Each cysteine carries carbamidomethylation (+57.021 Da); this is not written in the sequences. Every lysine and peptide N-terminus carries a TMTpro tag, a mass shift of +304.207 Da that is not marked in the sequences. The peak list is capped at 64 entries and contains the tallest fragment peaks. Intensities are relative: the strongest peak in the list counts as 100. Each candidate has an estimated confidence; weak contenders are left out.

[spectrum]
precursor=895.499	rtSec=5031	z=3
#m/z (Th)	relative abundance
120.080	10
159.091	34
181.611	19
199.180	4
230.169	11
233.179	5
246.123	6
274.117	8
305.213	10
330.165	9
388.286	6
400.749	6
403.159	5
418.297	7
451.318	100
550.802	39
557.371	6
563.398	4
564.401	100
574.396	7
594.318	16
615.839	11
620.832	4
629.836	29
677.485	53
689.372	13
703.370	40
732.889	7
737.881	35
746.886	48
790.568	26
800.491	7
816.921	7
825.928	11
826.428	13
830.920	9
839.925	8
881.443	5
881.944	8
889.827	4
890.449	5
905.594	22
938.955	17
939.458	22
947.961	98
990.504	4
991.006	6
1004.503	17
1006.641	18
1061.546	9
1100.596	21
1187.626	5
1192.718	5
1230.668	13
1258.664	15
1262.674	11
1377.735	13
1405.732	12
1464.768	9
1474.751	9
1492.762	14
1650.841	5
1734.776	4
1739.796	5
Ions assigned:
* 451.318 = y1
* 564.401 = y2
* 677.485 = y3
* 790.568 = y4
* 905.594 = y5
* 1006.641 = y6
* 1192.718 = y7
* 418.297 = b1
* 574.396 = b2
* 800.491 = b4
* 400.749 = b4++
* 1100.596 = b7
* 550.802 = b7++
* 1187.626 = b8
* 594.318 = b8++
* 1258.664 = b9
* 629.836 = b9++
* 1405.732 = b10
* 703.370 = b10++
* 1492.762 = b11
* 746.886 = b11++
* 839.925 = b12++
* 890.449 = b13++
* 947.961 = b14++
* 1004.503 = b15++
* 557.371 = b2-NH3
* 620.832 = b9-H2O++
* 1474.751 = b11-H2O
* 737.881 = b11-H2O++
* 830.920 = b12-H2O++
* 881.443 = b13-H2O++
* 881.944 = b13-NH3++
* 938.955 = b14-H2O++
* 1230.668 = a9
* 1377.735 = a10
* 1464.768 = a11
* 889.827 = prec-NH3+++
* 246.123 = int. SW-CO
* 274.117 = int. SW
* 330.165 = int. TDL
* 403.159 = int. WTD
* 120.080 = immonium F
* 159.091 = immonium W
* 305.213 = cleaved tag
* 939.458 = b14-H2O++ 13C
Suggested sequence: IRPEGQDSAFSWTDLLLK
Certainty: 99%
Other candidates: -
Bonds covered: 14 of 17; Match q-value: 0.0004; From protein: Methionine--tRNA ligase, cytoplasmic (MARS1, P56192); Protein's organism: Homo sapiens; Specificity: one end was not made by the enzyme; Residues the ladder does not order: P3-E4, G5-D7

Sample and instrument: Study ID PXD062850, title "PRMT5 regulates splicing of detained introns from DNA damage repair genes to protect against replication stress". Origin (species): Homo sapiens. The sample: material: Merkel cell carcinoma cells. Enzyme used for proteolysis: trypsin. The instrument was Orbitrap Eclipse, and the fragmentation method was HCD.